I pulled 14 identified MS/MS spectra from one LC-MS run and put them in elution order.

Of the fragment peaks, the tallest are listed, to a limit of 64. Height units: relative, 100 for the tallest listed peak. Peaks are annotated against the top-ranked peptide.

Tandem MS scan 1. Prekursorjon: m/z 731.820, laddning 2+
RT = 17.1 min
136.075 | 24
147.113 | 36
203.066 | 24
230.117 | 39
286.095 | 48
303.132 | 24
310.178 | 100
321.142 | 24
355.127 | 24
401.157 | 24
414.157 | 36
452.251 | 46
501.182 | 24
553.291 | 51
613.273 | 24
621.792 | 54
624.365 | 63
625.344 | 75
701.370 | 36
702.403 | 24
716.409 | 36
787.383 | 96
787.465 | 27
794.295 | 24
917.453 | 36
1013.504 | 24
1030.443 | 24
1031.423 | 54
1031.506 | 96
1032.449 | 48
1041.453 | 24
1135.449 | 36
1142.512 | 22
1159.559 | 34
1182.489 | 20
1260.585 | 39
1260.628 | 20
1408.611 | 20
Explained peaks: 136.075 Imm-Y, 147.113 y1, 203.066 b2, 310.178 y2, 414.157 b4-H2O, 452.251 y4, 553.291 y5, 621.792 y11-H2O 2+, 787.383 y7, 1135.449 b11-H2O, 1142.512 y10-NH3, 1260.585 y11
Match: DSTQDEYATAAYK - firm
Calculated monoisotopic mass: 1461.6260 Da; Precursor neutral mass: 1461.625 Da

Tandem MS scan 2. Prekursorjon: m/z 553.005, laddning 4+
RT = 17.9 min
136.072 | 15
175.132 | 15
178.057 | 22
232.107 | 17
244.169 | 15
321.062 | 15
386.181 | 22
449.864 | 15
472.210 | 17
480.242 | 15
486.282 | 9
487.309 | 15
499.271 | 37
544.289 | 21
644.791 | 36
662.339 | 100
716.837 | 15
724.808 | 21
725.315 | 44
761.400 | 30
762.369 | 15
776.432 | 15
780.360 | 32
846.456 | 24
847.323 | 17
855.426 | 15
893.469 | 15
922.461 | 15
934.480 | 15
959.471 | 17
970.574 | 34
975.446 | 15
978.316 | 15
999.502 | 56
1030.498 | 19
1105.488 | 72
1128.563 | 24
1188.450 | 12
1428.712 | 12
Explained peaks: 244.169 y2, 386.181 b3, 499.271 b4, 644.791 y11 2+, 662.339 b5, 724.808 y12 2+, 761.400 b6, 855.426 y7, 1128.563 y10
Match: RNDIYVC[Carbamidomethyl]C[Carbamidomethyl]VSSTHNVC[Carbamidomethyl]PK - good
Calculated monoisotopic mass: 2207.9874 Da; Precursor neutral mass: 2207.991 Da

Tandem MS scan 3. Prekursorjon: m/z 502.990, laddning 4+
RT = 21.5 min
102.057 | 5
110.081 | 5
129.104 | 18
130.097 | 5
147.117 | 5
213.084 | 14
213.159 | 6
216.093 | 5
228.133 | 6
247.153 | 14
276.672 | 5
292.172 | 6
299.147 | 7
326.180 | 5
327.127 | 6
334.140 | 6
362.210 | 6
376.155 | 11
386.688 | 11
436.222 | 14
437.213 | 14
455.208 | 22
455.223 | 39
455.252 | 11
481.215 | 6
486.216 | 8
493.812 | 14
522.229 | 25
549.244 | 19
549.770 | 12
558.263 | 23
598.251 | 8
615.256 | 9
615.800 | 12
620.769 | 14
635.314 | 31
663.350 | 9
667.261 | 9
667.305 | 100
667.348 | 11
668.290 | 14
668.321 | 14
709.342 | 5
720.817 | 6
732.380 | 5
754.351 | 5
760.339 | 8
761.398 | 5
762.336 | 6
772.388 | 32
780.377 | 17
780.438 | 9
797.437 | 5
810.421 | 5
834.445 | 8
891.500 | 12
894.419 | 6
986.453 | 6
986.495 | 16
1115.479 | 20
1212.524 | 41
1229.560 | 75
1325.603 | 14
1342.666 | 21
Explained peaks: 213.084 int PD, 228.133 int LN, 362.210 y4, 386.688 y7 2+, 436.222 y8 2+, 437.213 b3-H2O, 455.223 b3, 522.229 y5, 549.244 y10-H2O 2+, 558.263 y10 2+, 635.314 y6, 667.305 b5, 720.817 y13-NH3 2+, 754.351 y7-H2O, 772.388 y7, 780.377 b6, 894.419 b7, 986.453 y9, 1212.524 y11-NH3, 1229.560 y11, 1325.603 y12-NH3, 1342.666 y12
Match: KYYPDLNEDVHIC[Carbamidomethyl]AGSK - firm
Calculated monoisotopic mass: 2007.9360 Da; Precursor neutral mass: 2007.931 Da

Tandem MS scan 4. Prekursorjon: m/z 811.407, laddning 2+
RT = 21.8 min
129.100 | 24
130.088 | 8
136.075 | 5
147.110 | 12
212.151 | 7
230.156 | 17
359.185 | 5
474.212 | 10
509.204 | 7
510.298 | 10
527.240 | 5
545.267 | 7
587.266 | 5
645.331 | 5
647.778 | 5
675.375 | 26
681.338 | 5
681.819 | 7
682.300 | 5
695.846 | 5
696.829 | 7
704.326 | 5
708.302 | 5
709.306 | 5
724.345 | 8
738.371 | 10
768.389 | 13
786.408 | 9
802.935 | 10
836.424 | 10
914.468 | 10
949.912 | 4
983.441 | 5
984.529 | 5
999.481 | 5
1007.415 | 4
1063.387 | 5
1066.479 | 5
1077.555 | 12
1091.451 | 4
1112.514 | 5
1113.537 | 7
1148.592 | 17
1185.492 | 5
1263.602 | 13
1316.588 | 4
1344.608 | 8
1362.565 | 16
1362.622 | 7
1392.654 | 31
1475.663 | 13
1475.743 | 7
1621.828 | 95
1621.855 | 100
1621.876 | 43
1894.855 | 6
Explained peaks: 129.100 y1-H2O, 130.088 y1-NH3, 136.075 Imm-Y, 147.110 y1, 359.185 b3, 474.212 b4, 510.298 y4, 527.240 b5-H2O, 545.267 b5, 681.819 b11 2+, 696.829 y11 2+, 708.302 b6, 738.371 b12 2+, 768.389 y6-H2O, 786.408 y6, 836.424 b7, 1077.555 y8, 1112.514 b9, 1148.592 y9, 1263.602 y10, 1344.608 b11-H2O, 1362.622 b11, 1392.654 y11
Match: TKEDAYKFESYIK - firm
Calculated monoisotopic mass: 1620.8035 Da; Precursor neutral mass: 1620.799 Da

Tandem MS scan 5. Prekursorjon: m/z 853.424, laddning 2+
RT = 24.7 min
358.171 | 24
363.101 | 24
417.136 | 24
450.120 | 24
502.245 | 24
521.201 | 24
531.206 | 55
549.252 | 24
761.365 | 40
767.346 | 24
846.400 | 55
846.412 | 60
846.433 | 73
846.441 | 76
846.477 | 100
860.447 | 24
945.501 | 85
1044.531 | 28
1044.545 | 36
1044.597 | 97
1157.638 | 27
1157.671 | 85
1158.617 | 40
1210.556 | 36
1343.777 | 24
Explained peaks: 363.101 b3, 450.120 b4, 846.433 y8, 945.501 y9, 1157.638 y11, 1343.777 y13
Match: C[Carbamidomethyl]SDSVIVVPTESGSIR - good
Calculated monoisotopic mass: 1704.8352 Da; Precursor neutral mass: 1704.833 Da

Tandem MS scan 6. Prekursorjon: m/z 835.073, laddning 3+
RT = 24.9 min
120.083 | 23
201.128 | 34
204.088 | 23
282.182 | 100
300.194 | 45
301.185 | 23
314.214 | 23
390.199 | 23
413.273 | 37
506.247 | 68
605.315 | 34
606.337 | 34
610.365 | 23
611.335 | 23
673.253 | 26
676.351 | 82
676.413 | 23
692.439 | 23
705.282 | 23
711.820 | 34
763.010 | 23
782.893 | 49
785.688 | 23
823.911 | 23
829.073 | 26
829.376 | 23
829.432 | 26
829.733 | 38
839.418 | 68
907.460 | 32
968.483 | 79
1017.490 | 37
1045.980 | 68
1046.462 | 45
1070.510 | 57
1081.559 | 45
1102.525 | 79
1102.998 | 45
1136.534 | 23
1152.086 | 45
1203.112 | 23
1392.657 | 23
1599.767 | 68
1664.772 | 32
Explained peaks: 282.182 b3-H2O, 300.194 b3, 413.273 b4, 506.247 y4, 605.315 y5, 610.365 b6-H2O, 611.335 b6-NH3, 676.351 y6, 711.820 b12 2+, 829.073 precursor-H2O 3+, 829.376 precursor-NH3 3+, 839.418 y7, 968.483 y8, 1045.980 y17 2+, 1070.510 y18-CH4SO 2+, 1081.559 y9, 1102.525 y18 2+, 1599.767 y13, 1664.772 b14
Match: VTVLNTEM[Oxidation]NKEM[Oxidation]LEYAVETTR - good
Calculated monoisotopic mass: 2502.1982 Da; Precursor neutral mass: 2502.197 Da

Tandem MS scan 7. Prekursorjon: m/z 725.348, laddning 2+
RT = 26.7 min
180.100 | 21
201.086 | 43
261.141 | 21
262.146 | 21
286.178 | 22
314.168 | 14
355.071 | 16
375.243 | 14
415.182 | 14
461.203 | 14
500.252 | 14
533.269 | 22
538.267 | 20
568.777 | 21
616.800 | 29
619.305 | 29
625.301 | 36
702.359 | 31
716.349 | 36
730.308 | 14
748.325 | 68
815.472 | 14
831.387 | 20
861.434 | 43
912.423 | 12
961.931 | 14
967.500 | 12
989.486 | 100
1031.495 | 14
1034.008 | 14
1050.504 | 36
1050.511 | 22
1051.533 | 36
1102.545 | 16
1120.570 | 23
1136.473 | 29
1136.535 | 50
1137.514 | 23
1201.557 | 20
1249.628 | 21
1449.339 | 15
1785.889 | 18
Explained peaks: 201.086 b2, 262.146 y2, 286.178 a3, 314.168 b3, 461.203 b4, 568.777 y9 2+, 616.800 y10-NH3 2+, 619.305 y5, 625.301 y10 2+, 702.359 b6, 716.349 precursor-H2O 2+, 831.387 b7, 861.434 y7, 989.486 y8, 1136.535 y9, 1249.628 y10
Match: AEIM[Oxidation]QLEDELSR - firm
Calculated monoisotopic mass: 1448.6817 Da; Precursor neutral mass: 1448.681 Da

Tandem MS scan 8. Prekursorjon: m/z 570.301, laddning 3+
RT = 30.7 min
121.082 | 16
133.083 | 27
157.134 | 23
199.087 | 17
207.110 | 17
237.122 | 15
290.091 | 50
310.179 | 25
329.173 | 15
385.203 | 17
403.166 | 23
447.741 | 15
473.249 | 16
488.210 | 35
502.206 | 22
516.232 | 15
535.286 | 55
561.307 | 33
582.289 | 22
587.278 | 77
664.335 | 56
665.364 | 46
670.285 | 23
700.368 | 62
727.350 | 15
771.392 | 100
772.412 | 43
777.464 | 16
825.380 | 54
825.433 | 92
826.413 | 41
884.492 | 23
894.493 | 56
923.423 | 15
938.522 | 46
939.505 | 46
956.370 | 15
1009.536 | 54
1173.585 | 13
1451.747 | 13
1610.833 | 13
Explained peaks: 310.179 y2, 403.166 int IC[Carbamidomethyl]E, 488.210 b4, 587.278 b5, 700.368 b6, 771.392 b7, 825.433 y6, 884.492 b8, 1009.536 y8
Match: SREDVLAIC[Carbamidomethyl]EIIYK - good
Calculated monoisotopic mass: 1707.8866 Da; Precursor neutral mass: 1707.881 Da

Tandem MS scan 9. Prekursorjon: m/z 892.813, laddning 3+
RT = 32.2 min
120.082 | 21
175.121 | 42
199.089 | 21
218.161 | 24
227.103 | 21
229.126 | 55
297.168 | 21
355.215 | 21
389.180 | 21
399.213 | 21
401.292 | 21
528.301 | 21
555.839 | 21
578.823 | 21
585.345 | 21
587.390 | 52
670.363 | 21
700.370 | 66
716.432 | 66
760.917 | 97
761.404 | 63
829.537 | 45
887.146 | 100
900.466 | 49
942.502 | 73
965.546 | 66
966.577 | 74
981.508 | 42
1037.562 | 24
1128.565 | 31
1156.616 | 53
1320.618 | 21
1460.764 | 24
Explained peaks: 175.121 y1, 401.292 y3, 528.301 b10 2+, 578.823 b11 2+, 585.345 b6, 587.390 y5, 700.370 b7, 716.432 y6, 760.917 y13 2+, 829.537 y7, 887.146 precursor-NH3 3+, 942.502 b9, 966.577 y8, 1037.562 b10-H2O, 1156.616 b11
Match: KGQTLGDIELTPEEQAHLESVLLR - good
Calculated monoisotopic mass: 2675.4130 Da; Precursor neutral mass: 2675.417 Da

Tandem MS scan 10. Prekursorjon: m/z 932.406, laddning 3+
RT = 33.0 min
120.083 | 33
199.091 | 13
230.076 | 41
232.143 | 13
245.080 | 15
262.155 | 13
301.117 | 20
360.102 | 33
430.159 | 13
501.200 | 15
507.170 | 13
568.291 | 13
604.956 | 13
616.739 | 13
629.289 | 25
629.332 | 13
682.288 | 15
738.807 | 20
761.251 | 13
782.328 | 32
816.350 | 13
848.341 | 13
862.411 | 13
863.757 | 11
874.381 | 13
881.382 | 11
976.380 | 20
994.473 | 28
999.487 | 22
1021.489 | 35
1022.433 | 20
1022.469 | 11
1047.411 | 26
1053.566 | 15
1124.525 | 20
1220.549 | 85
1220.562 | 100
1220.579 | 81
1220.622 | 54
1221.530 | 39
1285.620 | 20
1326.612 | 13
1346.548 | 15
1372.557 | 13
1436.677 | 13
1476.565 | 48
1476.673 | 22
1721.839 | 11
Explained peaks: 120.083 Imm-F, 230.076 b2, 301.117 b3, 360.102 int DED, 430.159 b4, 501.200 b5, 507.170 int EDFD, 629.289 b6, 782.328 y6, 881.382 y7, 994.473 y8, 1220.562 y10, 1476.565 b13
Match: NDAEAKPEDFDEDVPELVEDFDEK - good
Calculated monoisotopic mass: 2794.1981 Da; Precursor neutral mass: 2794.196 Da

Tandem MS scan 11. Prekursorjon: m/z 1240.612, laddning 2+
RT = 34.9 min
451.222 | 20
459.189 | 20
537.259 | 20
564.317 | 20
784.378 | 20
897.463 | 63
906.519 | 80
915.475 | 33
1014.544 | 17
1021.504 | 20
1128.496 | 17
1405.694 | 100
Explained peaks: 451.222 y3, 564.317 y4, 784.378 b7-H2O, 897.463 b8-H2O, 906.519 y7, 915.475 b8, 1405.694 y11
Match: TETLQQTIC[Carbamidomethyl]PTWDQTLIFER - good
Calculated monoisotopic mass: 2479.2053 Da; Precursor neutral mass: 2479.209 Da

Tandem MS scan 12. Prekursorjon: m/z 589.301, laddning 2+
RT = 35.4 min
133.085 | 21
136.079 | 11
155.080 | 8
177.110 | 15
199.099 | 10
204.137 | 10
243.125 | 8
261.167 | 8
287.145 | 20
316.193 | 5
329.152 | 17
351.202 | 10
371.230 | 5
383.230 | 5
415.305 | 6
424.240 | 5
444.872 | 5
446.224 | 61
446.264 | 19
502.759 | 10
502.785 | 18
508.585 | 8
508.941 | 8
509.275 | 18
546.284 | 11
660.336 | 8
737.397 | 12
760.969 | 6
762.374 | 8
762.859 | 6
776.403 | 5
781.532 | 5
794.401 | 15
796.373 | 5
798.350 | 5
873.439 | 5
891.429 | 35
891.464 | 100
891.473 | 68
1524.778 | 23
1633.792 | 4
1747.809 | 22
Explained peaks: 204.137 y2, 287.145 b2, 351.202 y3, 446.224 y9 2+, 502.785 y10 2+, 509.275 y5, 737.397 y7, 776.403 y8-H2O, 794.401 y8, 873.439 y9-H2O, 891.464 y9
Match: [Acetyl]-MLPGDLSAFGK - firm
Calculated monoisotopic mass: 1176.5849 Da; Precursor neutral mass: 1176.587 Da

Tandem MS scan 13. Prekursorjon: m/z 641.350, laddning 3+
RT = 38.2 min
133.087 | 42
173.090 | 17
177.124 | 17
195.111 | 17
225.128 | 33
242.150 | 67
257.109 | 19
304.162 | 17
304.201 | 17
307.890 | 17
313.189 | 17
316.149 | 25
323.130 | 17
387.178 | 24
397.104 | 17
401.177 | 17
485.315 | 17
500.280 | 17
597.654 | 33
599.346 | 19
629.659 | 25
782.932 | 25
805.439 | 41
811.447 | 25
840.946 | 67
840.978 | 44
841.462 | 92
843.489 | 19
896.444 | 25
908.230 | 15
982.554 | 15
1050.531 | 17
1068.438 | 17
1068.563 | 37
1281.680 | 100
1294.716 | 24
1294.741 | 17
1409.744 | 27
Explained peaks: 225.128 b2-NH3, 242.150 b2, 304.162 y2, 313.189 b3, 316.149 int SLD, 401.177 y3-H2O, 805.439 y15 2+, 840.946 y16 2+, 1050.531 y10-H2O, 1068.563 y10, 1294.716 y12, 1409.744 y13
Match: LQASLDLLSGILHAADER - good
Calculated monoisotopic mass: 1921.0269 Da; Precursor neutral mass: 1921.028 Da

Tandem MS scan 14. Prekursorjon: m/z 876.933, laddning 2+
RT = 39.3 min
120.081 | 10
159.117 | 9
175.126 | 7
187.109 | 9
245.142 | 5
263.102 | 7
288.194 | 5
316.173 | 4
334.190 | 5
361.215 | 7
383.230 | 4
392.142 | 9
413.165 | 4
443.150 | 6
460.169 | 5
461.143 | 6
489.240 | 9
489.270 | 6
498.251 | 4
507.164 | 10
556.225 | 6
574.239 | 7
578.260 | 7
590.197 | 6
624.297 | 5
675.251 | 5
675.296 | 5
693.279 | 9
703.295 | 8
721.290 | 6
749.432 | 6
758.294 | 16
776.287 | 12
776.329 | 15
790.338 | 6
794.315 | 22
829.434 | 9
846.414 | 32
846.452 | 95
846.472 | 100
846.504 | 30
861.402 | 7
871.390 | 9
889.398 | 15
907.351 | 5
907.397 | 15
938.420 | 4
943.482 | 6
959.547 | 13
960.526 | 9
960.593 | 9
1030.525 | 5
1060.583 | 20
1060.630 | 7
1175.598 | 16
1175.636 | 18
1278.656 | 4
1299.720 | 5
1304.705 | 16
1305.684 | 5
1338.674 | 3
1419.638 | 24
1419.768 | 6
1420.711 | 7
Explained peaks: 120.081 Imm-F, 187.109 b2, 392.142 int FDE, 675.251 b6-H2O, 693.279 b6, 794.315 b7, 829.434 y6-NH3, 846.452 y6, 889.398 b8-H2O, 907.397 b8, 959.547 y7, 1060.583 y8, 1175.636 y9
Match: SVFDEDTIPFLQWR - good
Calculated monoisotopic mass: 1751.8519 Da; Precursor neutral mass: 1751.851 Da

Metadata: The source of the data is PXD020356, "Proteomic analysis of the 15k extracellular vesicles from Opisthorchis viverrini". Sampled organism(s): Opisthorchis viverrini. Recorded for this sample: material: extracellular vesicles pelleting at 15,000 g (microvesicles); extract: EV cargo (luminal) proteins. Proteins were cut into peptides with trypsin. Instrument used: TripleTOF 6600.